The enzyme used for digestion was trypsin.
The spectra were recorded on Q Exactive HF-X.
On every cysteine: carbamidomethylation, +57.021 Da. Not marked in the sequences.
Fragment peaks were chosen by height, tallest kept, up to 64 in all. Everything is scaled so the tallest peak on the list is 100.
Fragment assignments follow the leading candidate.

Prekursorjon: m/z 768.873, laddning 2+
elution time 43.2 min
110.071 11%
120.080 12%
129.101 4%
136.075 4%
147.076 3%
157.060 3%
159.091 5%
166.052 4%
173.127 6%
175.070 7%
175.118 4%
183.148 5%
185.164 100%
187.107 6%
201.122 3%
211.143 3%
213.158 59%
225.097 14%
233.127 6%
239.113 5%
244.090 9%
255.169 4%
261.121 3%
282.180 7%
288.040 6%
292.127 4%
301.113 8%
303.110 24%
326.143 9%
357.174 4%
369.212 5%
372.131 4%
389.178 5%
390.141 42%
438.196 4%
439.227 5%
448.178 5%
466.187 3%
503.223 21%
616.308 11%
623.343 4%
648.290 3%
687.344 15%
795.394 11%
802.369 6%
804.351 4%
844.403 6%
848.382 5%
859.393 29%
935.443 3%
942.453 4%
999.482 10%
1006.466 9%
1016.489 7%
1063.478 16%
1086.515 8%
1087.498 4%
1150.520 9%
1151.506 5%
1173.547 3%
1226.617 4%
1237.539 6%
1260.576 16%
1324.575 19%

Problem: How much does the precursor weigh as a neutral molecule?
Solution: Computed: 1535.731 Da. Method: (m/z − 1.00728) × 2.

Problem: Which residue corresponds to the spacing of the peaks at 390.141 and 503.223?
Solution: For a gap of 113.082, the match is leucine or isoleucine (L/I), with residue mass 113.084.

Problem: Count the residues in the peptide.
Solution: The peptide has 15 residues.

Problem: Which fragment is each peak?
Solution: 166.052 = y(1) +M[+15.9949], 303.110 = y(2) +H, 390.141 = y(3) +S, 503.223 = y(4) +I, 616.308 = y(5) +L, 687.344 = y(6) +A, 802.369 = y(7) +D, 859.393 = y(8) +G, 1006.466 = y(9) +F, 1063.478 = y(10) +G, 1150.520 = y(11) +S, 1237.539 = y(12) +S, 1324.575 = y(13) +S, 213.158 = b(2) +LV, 239.113 = y(2)-CH4SO, 326.143 = y(3)-CH4SO, 372.131 = y(3)-H2O, 439.227 = y(4)-CH4SO, 623.343 = y(6)-CH4SO, 795.394 = y(8)-CH4SO, 999.482 = y(10)-CH4SO, 1086.515 = y(11)-CH4SO, 1173.547 = y(12)-CH4SO, 1260.576 = y(13)-CH4SO, 282.180 = b(3)-H2O, 369.212 = b(4)-H2O, 1016.489 = b(11)-H2O, 185.164 = a(2), 147.076 = SS-CO internal, 157.060 = SS-H2O internal, 173.127 = IS-CO internal, 175.070 = SS internal, 187.107 = VS internal, 201.122 = IS internal, 225.097 = SH internal, 244.090 = GDA internal, 292.127 = SGF internal, 357.174 = GDAL internal, 110.071 = imm. H, 120.080 = imm. F

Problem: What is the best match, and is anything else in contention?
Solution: LVSSSGFGDALISHM[+15.9949] (99%)

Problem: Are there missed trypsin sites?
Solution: No.

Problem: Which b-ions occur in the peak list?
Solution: b2.

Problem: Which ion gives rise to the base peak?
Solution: The identity of the m/z 185.164 peak is a(2): the first 2 residues (LV), charge 1+, minus CO.